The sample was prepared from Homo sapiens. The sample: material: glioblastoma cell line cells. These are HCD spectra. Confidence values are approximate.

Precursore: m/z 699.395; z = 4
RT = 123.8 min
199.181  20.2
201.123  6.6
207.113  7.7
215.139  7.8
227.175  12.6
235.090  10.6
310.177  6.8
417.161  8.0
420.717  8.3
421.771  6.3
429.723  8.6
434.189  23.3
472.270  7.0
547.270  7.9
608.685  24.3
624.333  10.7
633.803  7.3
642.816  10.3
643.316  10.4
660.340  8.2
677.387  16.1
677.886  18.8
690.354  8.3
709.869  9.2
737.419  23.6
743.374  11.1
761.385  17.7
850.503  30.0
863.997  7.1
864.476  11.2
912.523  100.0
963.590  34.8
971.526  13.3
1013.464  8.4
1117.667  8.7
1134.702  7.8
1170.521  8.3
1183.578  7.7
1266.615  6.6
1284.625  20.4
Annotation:
421.771 y8 2+
863.997 y16 2+
912.523 y17 2+
608.685 y17 3+
660.340 b6
761.385 b7
429.723 b8 2+
971.526 b9
643.316 b6-NH3
743.374 b7-H2O
420.717 b8-H2O 2+
472.270 int(PFAR)
Best candidate: GKETLMTPIPFARPQDLGPTIAIVTK
Estimated probability: 0.60
Alternatives: none found